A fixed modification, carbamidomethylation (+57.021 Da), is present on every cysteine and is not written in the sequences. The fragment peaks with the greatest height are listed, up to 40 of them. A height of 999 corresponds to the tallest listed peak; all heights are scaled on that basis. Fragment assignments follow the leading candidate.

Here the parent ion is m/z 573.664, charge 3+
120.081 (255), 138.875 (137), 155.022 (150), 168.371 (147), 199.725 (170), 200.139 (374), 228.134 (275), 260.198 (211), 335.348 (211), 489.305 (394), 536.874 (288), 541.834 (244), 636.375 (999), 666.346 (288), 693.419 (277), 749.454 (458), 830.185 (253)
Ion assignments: 260.20: y2 | 489.31: y4 | 636.38: y5 | 749.45: y6 | 228.13: b2 | 666.35: b6-17 | 200.14: a2 | 120.08: imm(F)
Ranked matches:
- NLLNVESSLLFTQIK	fairly high
Elemental formula: C78H131N19O24
Monoisotopic mass: 1717.9614 Da
Explained intensity: 63%
Bonds covered: 5 of 14
Precursor neutral mass: 1717.970 Da
Residues whose order the peaks leave open: N1-L2, L3-L9, T12-Q13, I14-K15

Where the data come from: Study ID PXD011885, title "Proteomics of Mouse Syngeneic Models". Origin (species): Mus musculus. Recorded for this sample: strain: 4T1; tumor type: breast cancer; extract: membrane-enriched fraction. Cleavage enzyme: trypsin. Acquisition details: instrument Q Exactive, fragmentation HCD.